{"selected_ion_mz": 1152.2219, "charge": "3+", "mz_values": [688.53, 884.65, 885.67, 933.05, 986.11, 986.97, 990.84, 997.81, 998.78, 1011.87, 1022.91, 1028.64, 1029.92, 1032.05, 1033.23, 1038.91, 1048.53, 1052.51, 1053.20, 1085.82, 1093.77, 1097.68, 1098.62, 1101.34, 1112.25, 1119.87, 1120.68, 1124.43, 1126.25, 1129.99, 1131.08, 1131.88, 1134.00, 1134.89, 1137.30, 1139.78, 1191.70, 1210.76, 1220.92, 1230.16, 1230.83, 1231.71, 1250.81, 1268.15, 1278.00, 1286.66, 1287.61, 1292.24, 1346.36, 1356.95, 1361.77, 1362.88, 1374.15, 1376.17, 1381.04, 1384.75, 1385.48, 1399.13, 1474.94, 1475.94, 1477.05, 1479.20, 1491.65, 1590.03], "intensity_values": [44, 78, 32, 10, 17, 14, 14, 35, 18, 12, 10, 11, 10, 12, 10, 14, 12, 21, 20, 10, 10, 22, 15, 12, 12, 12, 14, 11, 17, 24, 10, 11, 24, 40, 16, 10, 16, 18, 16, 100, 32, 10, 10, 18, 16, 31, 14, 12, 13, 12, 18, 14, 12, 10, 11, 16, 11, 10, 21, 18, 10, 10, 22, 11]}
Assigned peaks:
y6 688.53
y8 884.65
y8 isotope 885.67
y9 997.81
y9 isotope 998.78
b9 1028.64
y10-NH3 1093.77
b10 1191.70
b22-H2O 2+ 1220.92
b12 1361.77
b12 isotope 1362.88
b13 1474.94
b13 isotope 1475.94
Rank 1: YMSAVEAM[Oxidation]EYGLIDGVIDQENIIPVPAM[Oxidation]PEK
ID confidence: low
Runners-up: YM[Oxidation]SAVEAMEYGLIDGVIDQENIIPVPAM[Oxidation]PEK [very low]

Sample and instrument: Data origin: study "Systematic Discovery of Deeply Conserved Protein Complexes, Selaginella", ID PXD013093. Organism of origin: Selaginella moellendorffii. Sample details: run type: fraction series; material: green tissue; extract: native protein extract, size exclusion chromatography; fraction: SEC fraction 20. Enzyme used for proteolysis: trypsin. Instrument | Orbitrap Fusion Lumos. The fragment scans are low resolution (about ±0.5 m/z).